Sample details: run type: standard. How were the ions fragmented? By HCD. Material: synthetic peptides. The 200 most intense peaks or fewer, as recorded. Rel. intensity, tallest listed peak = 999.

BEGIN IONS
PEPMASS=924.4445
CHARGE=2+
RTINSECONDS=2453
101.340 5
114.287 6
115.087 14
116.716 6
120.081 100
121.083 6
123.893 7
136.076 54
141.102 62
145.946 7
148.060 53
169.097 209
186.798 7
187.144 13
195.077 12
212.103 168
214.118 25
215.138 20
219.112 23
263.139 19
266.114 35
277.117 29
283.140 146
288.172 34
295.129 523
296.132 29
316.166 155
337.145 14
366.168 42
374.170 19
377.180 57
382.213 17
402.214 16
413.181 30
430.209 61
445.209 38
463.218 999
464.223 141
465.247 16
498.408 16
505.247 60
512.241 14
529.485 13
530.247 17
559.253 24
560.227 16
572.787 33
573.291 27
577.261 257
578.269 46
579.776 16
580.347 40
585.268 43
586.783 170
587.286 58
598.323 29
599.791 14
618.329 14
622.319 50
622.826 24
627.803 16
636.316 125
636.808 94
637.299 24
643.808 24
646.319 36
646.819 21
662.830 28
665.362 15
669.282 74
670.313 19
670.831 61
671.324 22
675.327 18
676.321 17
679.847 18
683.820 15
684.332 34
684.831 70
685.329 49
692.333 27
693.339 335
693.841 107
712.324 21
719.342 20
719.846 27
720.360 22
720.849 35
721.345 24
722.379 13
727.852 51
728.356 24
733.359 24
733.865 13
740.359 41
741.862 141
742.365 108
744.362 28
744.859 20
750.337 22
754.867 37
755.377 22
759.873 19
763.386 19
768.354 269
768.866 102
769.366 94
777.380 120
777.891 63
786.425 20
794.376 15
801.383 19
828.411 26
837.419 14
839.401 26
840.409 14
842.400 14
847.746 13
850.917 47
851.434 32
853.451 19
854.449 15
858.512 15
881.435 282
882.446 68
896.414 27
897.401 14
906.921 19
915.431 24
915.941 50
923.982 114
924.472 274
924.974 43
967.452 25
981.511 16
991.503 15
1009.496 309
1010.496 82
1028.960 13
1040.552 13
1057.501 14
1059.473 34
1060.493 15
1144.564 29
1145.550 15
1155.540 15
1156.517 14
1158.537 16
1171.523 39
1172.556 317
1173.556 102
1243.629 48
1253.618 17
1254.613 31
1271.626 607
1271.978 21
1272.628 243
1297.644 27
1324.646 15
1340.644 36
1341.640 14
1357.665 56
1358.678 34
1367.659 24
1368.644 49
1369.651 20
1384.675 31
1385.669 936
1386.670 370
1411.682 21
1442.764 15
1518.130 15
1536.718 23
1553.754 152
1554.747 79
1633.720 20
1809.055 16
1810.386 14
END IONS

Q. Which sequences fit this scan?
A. ITSDDHVIQYVNPAFE
Reliability: very strong, 99%

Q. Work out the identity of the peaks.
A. y1 +E at 148.060, y2 +F at 295.129, y3 +A at 366.168, y4 +P at 463.218, y5 +N at 577.261, y7 +YV at 839.401, y8 +Q at 967.452, b2 +IT at 215.138, b6 at 669.282, b7 +V at 768.354, b8 +I at 881.435, b9 +Q at 1009.496, b9^2+ at 505.247, b10 +Y at 1172.556, b10^2+ at 586.783, b11 +V at 1271.626, b11^2+ at 636.316, b12 +N at 1385.669, b12^2+ at 693.339, b13^2+ +P at 741.862, b14 +A at 1553.754, b14^2+ at 777.380, b15^2+ +F at 850.917, y2-H2O at 277.117, y4-H2O at 445.209, y5-H2O at 559.253, b7-H2O at 750.337, b10-NH3 at 1155.540, b11-H2O at 1253.618, b11-NH3^2+ at 627.803, b12-H2O at 1367.659, b12-NH3 at 1368.644, b12-H2O^2+ at 684.332, b12-NH3^2+ at 684.831, b13-NH3^2+ at 733.359, b14-NH3 at 1536.718, b14-NH3^2+ at 768.866, b15-NH3^2+ at 842.400, a2 at 187.144, a7 at 740.359, a10 at 1144.564, a11 at 1243.629, a12 at 1357.665, p-H2O^2+ at 915.431, PA-CO internal at 141.102, PA internal at 169.097, NP internal at 212.103, VN internal at 214.118, AF internal at 219.112, YV internal at 263.139, NPA internal at 283.140, PAF internal at 316.166, YVN internal at 377.180, NPAF internal at 430.209, DHVI internal at 465.247, imm F at 120.081, imm Y at 136.076, imm F iso1 at 121.083, y2 iso1 at 296.132, y4 iso1 at 464.223, y5 iso1 at 578.269, b10^2+ iso1 at 587.286, b12-NH3^2+ iso1 at 685.329, b12^2+ iso1 at 693.841, b13-NH3^2+ iso1 at 733.865, b13^2+ iso1 at 742.365, b14-NH3^2+ iso1 at 769.366, y7 iso1 at 840.409, b8 iso1 at 882.446, b9 iso1 at 1010.496, b10 iso1 at 1173.556, b11 iso1 at 1272.628, a12 iso1 at 1358.678, b12-NH3 iso1 at 1369.651, b12 iso1 at 1386.670, b14 iso1 at 1554.747

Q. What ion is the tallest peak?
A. The peak at m/z 463.218 is y4: the last 4 residues (PAFE), charge 1+.

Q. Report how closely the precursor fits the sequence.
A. With a calculated m/z of 924.4441, the error comes to +0.4 ppm.

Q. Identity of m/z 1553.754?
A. That peak, m/z 1553.754, is b14: the first 14 residues (ITSDDHVIQYVNPA), charge 1+.

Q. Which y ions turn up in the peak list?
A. y1, y2, y3, y4, y5, y7 and y8.